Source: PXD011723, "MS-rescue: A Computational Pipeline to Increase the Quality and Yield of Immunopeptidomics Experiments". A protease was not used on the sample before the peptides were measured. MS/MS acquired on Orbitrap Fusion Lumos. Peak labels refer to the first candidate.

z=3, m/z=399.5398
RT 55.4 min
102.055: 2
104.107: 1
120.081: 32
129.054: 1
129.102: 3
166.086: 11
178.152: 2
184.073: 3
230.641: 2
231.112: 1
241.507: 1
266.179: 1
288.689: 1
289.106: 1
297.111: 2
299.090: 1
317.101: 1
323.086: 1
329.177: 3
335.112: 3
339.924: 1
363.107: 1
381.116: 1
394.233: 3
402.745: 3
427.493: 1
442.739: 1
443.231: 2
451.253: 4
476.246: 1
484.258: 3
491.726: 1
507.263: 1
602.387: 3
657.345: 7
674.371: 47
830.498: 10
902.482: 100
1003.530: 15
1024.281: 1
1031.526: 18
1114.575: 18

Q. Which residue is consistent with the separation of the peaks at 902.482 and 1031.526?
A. The gap amounts to 129.044; the matching residue is glutamate (E) at residue mass 129.043.

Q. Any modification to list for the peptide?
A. No, there is none to report.

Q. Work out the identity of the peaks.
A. {"E immonium": 102.055, "F immonium": 120.081, "y1+": 166.086, "b3++": 230.641, "b5-NH3++": 329.177, "b6++": 394.233, "b7-H2O++": 442.739, "b7-NH3++": 443.231, "b8-H2O++": 507.263, "b5-NH3+": 657.345, "b5+": 674.371, "b7+": 902.482, "a8+": 1003.530, "b8+": 1031.526}

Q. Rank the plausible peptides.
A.
1) FRRVDIDEF	0.98

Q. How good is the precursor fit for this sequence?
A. The m/z calculates to 399.5401, so the error is -0.8 ppm.

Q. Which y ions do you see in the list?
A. y1.

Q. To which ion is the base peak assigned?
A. The ion b7+ gives the peak at m/z 902.482; it corresponds to the first 7 residues (FRRVDID), charge 1+.